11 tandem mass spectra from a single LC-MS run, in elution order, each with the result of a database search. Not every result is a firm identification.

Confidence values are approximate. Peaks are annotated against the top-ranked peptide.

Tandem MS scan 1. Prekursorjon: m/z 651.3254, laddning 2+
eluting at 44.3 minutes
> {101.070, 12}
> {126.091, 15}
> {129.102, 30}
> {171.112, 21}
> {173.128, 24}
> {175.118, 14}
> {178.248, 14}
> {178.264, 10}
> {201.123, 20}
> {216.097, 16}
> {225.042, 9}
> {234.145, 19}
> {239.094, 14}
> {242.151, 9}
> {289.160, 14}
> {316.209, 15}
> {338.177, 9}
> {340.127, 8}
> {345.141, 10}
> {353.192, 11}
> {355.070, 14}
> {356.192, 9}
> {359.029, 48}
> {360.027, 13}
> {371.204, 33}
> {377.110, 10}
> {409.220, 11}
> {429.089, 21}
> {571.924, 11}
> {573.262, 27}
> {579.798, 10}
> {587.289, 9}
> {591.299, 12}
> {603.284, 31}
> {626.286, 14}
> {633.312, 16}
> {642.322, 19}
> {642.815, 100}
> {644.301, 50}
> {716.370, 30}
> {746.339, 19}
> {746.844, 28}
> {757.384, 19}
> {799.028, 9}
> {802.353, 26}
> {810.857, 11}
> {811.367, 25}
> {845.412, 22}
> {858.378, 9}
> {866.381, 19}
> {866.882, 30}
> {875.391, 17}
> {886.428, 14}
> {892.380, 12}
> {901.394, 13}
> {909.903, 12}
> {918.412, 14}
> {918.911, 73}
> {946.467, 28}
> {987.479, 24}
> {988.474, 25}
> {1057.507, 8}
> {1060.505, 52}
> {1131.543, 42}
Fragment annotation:
| m/z | ion |
|---|---|
| 171.11 | b1 |
| 175.12 | y1 |
| 242.15 | b2 |
| 289.16 | y2 |
| 338.18 | b3-H2O |
| 345.14 | internal NTE |
| 356.19 | b3 |
| 603.28 | y5 |
| 642.32 | precursor-H2O(2+) |
| 642.82 | precursor-NH3(2+) |
| 716.37 | y6 |
| 845.41 | y7 |
| 946.47 | y8 |
| 1060.51 | y9 |
| 1131.54 | y10 |
Suggested sequence: [Acetyl]-KANTEINAENR (confidence 0.85); else something unlisted (confidence 0.15)
Modified residues: acetylation on the N-terminus
Calculated mass: 1300.6371 Da
Matched intensity: 31%
Bonds covered: 8 of 10
Neutral mass: 1300.636 Da

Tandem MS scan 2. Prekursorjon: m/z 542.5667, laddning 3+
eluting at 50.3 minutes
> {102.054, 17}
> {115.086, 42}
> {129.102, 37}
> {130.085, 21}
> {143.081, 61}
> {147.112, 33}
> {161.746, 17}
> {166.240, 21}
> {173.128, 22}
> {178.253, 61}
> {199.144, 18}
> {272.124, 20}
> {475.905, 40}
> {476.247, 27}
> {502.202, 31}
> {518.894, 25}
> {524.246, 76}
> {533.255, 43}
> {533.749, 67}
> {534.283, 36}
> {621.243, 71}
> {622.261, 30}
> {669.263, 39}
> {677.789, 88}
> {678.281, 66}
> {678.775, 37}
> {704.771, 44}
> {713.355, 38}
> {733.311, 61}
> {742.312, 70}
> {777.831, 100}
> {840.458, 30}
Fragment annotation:
| m/z | ion |
|---|---|
| 102.05 | imm(E) |
| 115.09 | a2 |
| 129.10 | y1-H2O |
| 130.09 | y1-NH3 |
| 143.08 | b2 |
| 147.11 | y1 |
| 272.12 | b3 |
| 502.20 | b10(2+) |
| 621.24 | y11(2+) |
| 669.26 | y12-NH3(2+) |
| 677.79 | y12(2+) |
| 704.77 | b13(2+) |
| 733.31 | y13-H2O(2+) |
| 742.31 | y13(2+) |
| 777.83 | y14(2+) |
Suggested sequence: AAELSGSHPDYNQAK plus a calcium ion in place of two protons (+37.947 Da), site not determined (confidence 0.90)
Neutral mass: 1624.678 Da

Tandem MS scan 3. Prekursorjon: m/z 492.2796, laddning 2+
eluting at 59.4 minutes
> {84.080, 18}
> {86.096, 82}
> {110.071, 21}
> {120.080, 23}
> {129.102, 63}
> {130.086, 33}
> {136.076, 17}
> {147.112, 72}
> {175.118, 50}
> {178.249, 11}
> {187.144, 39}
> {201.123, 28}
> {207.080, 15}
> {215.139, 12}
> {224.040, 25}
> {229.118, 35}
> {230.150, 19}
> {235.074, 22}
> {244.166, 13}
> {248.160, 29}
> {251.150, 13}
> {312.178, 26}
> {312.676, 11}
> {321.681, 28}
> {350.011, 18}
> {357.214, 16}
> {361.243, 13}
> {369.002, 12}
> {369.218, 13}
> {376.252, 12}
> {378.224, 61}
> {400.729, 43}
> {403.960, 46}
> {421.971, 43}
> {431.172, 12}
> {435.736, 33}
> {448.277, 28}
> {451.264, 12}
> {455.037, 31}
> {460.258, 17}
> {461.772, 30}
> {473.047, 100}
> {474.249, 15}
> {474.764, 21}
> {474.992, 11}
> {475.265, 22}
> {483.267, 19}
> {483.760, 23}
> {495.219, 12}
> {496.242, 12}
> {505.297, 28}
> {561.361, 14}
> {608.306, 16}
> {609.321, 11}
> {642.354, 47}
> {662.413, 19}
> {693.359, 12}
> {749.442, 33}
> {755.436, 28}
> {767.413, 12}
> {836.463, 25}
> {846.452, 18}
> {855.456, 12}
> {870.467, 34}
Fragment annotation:
| m/z | ion |
|---|---|
| 84.08 | imm(K-NH3) |
| 86.10 | imm(L/I) |
| 110.07 | imm(H) |
| 129.10 | y1-H2O |
| 130.09 | y1-NH3 |
| 147.11 | y1 |
| 201.12 | a2 |
| 229.12 | b2 |
| 312.68 | y5-H2O(2+) |
| 321.68 | y5(2+) |
| 369.22 | y6-H2O(2+) |
| 376.25 | y3 |
| 378.22 | y6(2+) |
| 435.74 | y7(2+) |
| 483.27 | precursor-H2O(2+) |
| 483.76 | precursor-NH3(2+) |
| 495.22 | internal DIHE |
| 505.30 | y4 |
| 608.31 | b5 |
| 642.35 | y5 |
| 755.44 | y6 |
| 870.47 | y7 |
Suggested sequence: IDIHETKK (confidence 0.98)
Modified residues: none
Calculated mass: 982.5447 Da
Matched intensity: 42%
Bonds covered: 6 of 7
Neutral mass: 982.545 Da

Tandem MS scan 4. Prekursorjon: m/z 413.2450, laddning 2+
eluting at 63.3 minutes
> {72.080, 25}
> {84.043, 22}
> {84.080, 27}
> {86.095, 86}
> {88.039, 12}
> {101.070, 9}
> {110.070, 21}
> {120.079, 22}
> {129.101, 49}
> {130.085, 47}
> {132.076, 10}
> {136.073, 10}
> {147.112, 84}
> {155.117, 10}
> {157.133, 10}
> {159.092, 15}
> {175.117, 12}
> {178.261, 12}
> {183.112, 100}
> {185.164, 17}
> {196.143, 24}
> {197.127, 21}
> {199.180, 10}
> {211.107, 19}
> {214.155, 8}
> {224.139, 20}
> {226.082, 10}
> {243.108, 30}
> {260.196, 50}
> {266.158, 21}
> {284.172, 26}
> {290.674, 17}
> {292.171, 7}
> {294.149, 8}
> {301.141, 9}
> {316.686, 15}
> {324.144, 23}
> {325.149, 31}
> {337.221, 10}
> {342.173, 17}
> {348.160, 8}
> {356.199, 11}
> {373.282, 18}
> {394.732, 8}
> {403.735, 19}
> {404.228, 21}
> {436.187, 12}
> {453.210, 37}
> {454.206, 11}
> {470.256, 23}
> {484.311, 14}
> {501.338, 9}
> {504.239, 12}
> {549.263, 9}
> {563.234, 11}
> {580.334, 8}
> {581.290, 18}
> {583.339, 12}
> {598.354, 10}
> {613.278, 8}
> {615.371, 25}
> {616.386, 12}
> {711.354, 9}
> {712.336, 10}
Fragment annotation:
| m/z | ion |
|---|---|
| 84.04 | imm(Q-NH3) |
| 84.08 | imm(K-NH3) |
| 86.10 | imm(L/I) |
| 101.07 | imm(Q) |
| 129.10 | y1-H2O |
| 130.09 | y1-NH3 |
| 147.11 | y1 |
| 183.11 | a2 |
| 211.11 | b2 |
| 243.11 | internal NQ |
| 260.20 | y2 |
| 325.15 | b3 |
| 373.28 | y3 |
| 436.19 | b4-NH3 |
| 453.21 | b4 |
| 484.31 | y4-NH3 |
| 501.34 | y4 |
| 549.26 | b5-NH3 |
| 598.35 | y5-NH3 |
| 615.37 | y5 |
Suggested sequence: [Acetyl]-APNQILK (confidence 0.85); else something unlisted (confidence 0.15)
Modified residues: acetylation on the N-terminus
Calculated mass: 824.4756 Da
Matched intensity: 53%
Bonds covered: 5 of 6
Neutral mass: 824.475 Da

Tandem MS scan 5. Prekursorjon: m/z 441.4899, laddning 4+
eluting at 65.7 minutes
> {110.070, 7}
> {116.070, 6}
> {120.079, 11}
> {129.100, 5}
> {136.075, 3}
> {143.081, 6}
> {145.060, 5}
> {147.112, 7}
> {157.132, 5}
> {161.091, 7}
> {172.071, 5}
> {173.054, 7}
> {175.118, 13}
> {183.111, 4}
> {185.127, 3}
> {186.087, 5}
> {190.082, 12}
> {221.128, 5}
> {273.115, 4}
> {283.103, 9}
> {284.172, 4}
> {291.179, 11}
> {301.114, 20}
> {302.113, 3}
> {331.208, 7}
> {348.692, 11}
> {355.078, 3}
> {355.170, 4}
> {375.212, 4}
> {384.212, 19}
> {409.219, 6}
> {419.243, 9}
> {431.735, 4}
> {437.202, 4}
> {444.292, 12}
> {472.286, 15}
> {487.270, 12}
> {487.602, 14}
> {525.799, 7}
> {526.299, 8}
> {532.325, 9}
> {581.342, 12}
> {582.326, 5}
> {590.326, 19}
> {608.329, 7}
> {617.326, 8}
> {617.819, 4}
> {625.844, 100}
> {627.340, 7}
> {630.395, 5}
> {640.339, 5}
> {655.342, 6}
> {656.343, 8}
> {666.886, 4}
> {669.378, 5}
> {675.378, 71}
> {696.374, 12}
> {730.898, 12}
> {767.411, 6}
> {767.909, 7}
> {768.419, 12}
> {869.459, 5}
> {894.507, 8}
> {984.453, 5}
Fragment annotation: no ion series assigned
Suggested sequence: unknown
Neutral mass: 1761.930 Da

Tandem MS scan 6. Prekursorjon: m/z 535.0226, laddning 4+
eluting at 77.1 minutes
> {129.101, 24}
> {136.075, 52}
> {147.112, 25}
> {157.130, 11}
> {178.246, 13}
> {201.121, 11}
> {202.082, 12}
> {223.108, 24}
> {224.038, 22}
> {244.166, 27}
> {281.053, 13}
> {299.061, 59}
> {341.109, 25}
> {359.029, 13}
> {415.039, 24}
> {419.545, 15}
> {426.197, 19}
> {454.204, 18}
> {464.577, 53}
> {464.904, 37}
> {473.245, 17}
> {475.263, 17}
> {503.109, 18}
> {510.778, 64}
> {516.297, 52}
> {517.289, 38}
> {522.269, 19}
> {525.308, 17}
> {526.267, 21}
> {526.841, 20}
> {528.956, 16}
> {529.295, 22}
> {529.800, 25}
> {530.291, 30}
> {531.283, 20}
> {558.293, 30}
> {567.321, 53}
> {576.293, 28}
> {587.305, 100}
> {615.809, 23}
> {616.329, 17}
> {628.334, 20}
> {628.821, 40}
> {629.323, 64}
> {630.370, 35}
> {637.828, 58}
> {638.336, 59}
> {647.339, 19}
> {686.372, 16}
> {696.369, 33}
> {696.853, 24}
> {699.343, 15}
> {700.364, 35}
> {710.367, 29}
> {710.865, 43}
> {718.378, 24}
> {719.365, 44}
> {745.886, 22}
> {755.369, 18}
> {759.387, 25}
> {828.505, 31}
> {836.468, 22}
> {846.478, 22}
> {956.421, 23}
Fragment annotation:
| m/z | ion |
|---|---|
| 129.10 | y1-H2O |
| 136.08 | imm(Y) |
| 147.11 | y1 |
| 244.17 | y2 |
| 473.25 | b8(2+) |
| 529.80 | b9(2+) |
| 558.29 | y6 |
| 587.31 | b10(2+) |
| 628.82 | b11-H2O(2+) |
| 629.32 | y7 |
| 637.83 | b11(2+) |
| 700.36 | y8 |
| 710.37 | b12-H2O(2+) |
| 710.87 | b12-H2O(2+) isotope |
| 719.37 | b12(2+) |
| 745.89 | b13-H2O(2+) |
| 755.37 | y15(2+) |
Suggested sequence: GRREEIFGLDTYAAGST[Dehydrated]SPK (confidence 0.30); else GRREEIFGLDTYAAGS[Dehydrated]TSPK (confidence 0.25); else GRREEIFGLDTYAAGSTS[Dehydrated]PK (confidence 0.25); else GRREEIFGLDT[Dehydrated]YAAGSTSPK (confidence 0.05); else something unlisted (confidence 0.15)
Neutral mass: 2136.061 Da

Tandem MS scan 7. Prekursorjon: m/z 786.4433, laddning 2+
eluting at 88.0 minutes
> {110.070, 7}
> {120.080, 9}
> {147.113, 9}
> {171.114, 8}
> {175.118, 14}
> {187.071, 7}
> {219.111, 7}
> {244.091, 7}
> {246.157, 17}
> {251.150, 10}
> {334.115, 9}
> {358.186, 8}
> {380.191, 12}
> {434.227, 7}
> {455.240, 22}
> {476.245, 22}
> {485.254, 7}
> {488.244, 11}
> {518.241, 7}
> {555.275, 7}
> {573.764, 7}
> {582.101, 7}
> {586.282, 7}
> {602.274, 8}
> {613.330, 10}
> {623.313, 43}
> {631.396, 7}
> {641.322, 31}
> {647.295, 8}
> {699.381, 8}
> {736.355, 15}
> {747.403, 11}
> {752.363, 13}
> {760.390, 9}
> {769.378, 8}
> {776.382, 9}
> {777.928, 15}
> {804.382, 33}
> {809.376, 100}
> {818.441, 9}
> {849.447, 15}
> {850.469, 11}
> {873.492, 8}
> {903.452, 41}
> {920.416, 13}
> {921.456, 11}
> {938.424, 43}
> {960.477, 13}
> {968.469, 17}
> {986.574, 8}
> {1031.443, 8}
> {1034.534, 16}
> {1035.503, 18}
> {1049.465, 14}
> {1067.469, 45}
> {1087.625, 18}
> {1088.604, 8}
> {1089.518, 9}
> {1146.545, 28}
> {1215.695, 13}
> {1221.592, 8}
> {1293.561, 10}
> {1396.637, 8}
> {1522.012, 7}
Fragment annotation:
| m/z | ion |
|---|---|
| 147.11 | y1 |
| 171.11 | b1 |
| 485.25 | b3 |
| 555.28 | b9-NH3(2+) |
| 613.33 | b10(2+) |
| 699.38 | b5 |
| 777.93 | precursor-NH3(2+) |
| 873.49 | y8 |
| 986.57 | y9 |
| 1087.63 | y10 |
| 1215.70 | y11 |
Suggested sequence: [Acetyl]-KWQTLIEANVTVK (confidence 0.25); else K[Acetyl]WQTLIEANVTVK (confidence 0.10); else something unlisted (confidence 0.65)
Neutral mass: 1570.872 Da

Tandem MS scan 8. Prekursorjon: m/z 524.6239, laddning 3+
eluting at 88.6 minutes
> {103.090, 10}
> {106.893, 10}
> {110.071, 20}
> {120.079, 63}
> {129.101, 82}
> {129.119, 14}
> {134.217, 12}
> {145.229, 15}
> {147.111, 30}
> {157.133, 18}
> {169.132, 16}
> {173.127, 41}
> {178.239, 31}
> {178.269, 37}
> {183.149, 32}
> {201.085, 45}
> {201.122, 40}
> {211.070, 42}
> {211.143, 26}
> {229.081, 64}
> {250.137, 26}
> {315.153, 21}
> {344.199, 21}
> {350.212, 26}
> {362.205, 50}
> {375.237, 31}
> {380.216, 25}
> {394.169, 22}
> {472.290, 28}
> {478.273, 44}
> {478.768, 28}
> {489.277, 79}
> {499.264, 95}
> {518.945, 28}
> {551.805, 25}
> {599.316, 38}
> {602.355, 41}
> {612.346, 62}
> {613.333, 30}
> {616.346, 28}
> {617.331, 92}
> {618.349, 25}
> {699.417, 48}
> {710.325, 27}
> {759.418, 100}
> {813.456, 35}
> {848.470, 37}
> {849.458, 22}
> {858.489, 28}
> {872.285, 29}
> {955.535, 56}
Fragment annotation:
| m/z | ion |
|---|---|
| 110.07 | imm(H) |
| 120.08 | imm(F) |
| 129.10 | y1-H2O |
| 147.11 | y1 |
| 201.09 | a2 |
| 211.07 | b2-H2O |
| 229.08 | b2 |
| 250.14 | y4(2+) |
| 344.20 | y3-H2O |
| 362.21 | y3 |
| 380.22 | y6(2+) |
| 472.29 | internal KFPV |
| 478.27 | y8(2+) |
| 499.26 | y4 |
| 518.95 | precursor-NH3(3+) |
| 551.81 | y9(2+) |
| 599.32 | b5-H2O |
| 612.35 | y5 |
| 617.33 | b5 |
| 759.42 | y6 |
| 813.46 | b7 |
| 858.49 | y7 |
| 955.54 | y8 |
Suggested sequence: [Acetyl]-DAIKFPVFIHSQK (confidence 0.75); else something unlisted (confidence 0.25)
Neutral mass: 1570.850 Da

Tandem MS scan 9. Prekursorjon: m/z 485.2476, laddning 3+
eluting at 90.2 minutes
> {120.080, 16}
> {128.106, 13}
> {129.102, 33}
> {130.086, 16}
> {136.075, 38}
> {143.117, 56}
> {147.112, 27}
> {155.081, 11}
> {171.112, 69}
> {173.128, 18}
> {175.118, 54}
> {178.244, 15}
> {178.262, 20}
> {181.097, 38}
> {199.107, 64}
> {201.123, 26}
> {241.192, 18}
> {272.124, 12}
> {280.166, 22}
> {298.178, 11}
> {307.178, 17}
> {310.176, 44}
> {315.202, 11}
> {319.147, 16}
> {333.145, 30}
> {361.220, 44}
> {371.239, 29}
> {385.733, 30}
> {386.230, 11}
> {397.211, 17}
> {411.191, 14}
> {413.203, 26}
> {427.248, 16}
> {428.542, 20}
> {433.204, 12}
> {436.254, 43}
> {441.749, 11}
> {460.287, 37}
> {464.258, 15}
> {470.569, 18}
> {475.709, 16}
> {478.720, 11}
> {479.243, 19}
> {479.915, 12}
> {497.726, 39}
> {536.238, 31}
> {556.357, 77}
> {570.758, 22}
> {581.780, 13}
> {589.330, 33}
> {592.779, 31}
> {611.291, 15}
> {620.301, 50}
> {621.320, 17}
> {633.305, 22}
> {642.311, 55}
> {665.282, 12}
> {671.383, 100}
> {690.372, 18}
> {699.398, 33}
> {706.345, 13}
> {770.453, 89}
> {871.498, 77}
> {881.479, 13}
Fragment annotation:
| m/z | ion |
|---|---|
| 143.12 | a2 |
| 171.11 | b2 |
| 175.12 | y1 |
| 361.22 | y3 |
| 428.54 | y11(3+) |
| 460.29 | y4 |
| 478.72 | y8(2+) |
| 479.24 | precursor-H2O(3+) |
| 536.24 | y9(2+) |
| 589.33 | y5 |
| 592.78 | y10(2+) |
| 633.31 | y11-H2O(2+) |
| 642.31 | y11(2+) |
| 665.28 | b6 |
| 690.37 | y6 |
Suggested sequence: GIVLDEVTEVSVR and a potassium ion in place of a proton (+37.956 Da), position not fixed by the fragments (confidence 0.90)
Neutral mass: 1452.721 Da

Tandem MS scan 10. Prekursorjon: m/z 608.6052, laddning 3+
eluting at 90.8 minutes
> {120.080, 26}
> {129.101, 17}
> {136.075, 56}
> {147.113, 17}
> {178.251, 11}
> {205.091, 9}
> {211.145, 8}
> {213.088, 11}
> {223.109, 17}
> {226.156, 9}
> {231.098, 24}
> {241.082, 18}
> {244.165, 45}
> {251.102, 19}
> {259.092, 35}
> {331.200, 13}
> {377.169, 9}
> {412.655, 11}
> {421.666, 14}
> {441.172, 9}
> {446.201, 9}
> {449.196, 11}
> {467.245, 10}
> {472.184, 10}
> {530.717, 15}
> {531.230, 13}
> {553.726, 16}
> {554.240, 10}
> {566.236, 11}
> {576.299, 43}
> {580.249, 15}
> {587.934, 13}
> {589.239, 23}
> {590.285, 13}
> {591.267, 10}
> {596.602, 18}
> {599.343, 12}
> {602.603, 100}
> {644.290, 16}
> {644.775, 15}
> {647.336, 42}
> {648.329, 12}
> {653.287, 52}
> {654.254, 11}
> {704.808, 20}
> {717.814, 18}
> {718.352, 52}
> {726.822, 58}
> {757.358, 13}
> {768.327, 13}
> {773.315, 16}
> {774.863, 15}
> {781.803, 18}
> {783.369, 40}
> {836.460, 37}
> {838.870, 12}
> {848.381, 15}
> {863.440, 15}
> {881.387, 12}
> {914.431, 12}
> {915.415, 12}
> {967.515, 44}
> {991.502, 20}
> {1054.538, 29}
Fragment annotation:
| m/z | ion |
|---|---|
| 120.08 | imm(F) |
| 129.10 | y1-H2O |
| 136.08 | imm(Y) |
| 147.11 | y1 |
| 226.16 | y2-H2O |
| 231.10 | a2 |
| 241.08 | b2-H2O |
| 244.17 | y2 |
| 259.09 | b2 |
| 331.20 | y3 |
| 576.30 | y6 |
| 602.60 | precursor-H2O(3+) |
| 644.78 | y13-NH3(2+) |
| 647.34 | y7 |
| 653.29 | y13(2+) |
| 717.81 | y14-H2O(2+) |
| 726.82 | y14(2+) |
| 783.37 | y15(2+) |
| 838.87 | y16-H2O(2+) |
Suggested sequence: EEIFGLDTYAAGSTSPK and a calcium ion in place of two protons (+37.947 Da), position not fixed by the fragments (confidence 0.90)
Neutral mass: 1822.794 Da

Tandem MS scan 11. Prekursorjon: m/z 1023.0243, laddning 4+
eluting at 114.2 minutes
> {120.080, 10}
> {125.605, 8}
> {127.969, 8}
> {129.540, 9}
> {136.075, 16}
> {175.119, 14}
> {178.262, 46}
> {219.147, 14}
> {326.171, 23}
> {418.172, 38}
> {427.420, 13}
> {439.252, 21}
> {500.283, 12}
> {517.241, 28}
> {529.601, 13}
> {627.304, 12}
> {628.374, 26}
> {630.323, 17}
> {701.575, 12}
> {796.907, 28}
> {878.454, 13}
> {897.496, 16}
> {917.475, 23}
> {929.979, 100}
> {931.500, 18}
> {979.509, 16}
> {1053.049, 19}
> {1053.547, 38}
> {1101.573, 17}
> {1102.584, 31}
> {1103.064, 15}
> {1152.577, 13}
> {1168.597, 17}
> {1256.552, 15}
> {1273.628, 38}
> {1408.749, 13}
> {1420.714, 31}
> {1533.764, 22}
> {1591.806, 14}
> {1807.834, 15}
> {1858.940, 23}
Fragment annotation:
| m/z | ion |
|---|---|
| 120.08 | imm(F) |
| 136.08 | imm(Y) |
| 175.12 | y1 |
| 326.17 | internal PDI |
| 418.17 | b3 |
| 439.25 | internal PDIL |
| 500.28 | y4 |
| 517.24 | b4 |
| 628.37 | y5 |
| 630.32 | b5 |
| 897.50 | b8-H2O |
| 917.48 | y8 |
| 929.98 | y17(2+) |
| 979.51 | y18(2+) |
| 1053.05 | y19(2+) |
| 1053.55 | y19(2+) isotope |
| 1101.57 | y10 |
| 1102.58 | y20(2+) |
| 1273.63 | y12 |
| 1408.75 | b25(2+) |
| 1420.71 | y13 |
| 1533.76 | y14 |
| 1591.81 | b15 |
| 1858.94 | y17 |
Suggested sequence: [Acetyl]-FNNVLLTADKFASAGYMVFVPDILFGDAISSDKPIDR (confidence 0.35); else something unlisted (confidence 0.65)
Neutral mass: 4088.068 Da

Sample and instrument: Proteolytic enzyme: trypsin. MS2 fragmentation method: HCD.